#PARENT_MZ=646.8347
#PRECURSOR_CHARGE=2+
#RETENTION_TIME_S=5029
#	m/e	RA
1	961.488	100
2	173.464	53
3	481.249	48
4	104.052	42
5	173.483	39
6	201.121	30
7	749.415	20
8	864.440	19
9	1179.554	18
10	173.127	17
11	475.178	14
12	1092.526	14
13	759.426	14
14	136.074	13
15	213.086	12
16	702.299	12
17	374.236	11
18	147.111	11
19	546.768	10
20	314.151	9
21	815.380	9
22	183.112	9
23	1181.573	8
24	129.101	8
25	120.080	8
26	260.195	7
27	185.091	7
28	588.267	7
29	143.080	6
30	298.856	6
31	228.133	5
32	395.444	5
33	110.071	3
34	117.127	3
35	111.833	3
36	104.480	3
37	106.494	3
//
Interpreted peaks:
- y1 +K, 147.111
- y2 +L, 260.195
- y3 +N, 374.236
- y6 +FDI, 749.415
- y7 +D, 864.440
- y8 +P, 961.488
- y8²⁺, 481.249
- y9 +M, 1092.526
- y9²⁺, 546.768
- y10 +S, 1179.554
- b2 +IS, 201.121
- y1-H2O, 129.101
- b2-H2O, 183.112
- b3-H2O, 314.151
- a2, 173.127
- internal-PD-CO, 185.091
- internal-PD, 213.086
- internal-IN, 228.133
- internal-PDFD, 475.178
- internal-PDFDIN, 702.299
- imm. M, 104.052
- imm. F, 120.080
Proposed peptide: ISMPDFDINLK
Estimated probability: 99%
Elemental formula: C58H93N13O18S
Calculated monoisotopic mass: 1291.6482 Da
Mass error: +5.1 ppm
Share of listed intensity explained: 71%
Backbone bonds with an ion: 8 of 10
Protein: Neuroblast differentiation-associated AHNAK isoform X1 (ROHU_014475, A0A498NU79)
Observed mass: 1291.655 Da

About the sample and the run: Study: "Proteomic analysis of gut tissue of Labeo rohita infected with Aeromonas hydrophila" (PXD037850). Species: Labeo rohita. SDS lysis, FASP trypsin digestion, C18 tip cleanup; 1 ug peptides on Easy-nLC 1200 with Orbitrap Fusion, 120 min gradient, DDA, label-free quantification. Digestion of the proteins employed trypsin. Instrument: Orbitrap Fusion, HCD.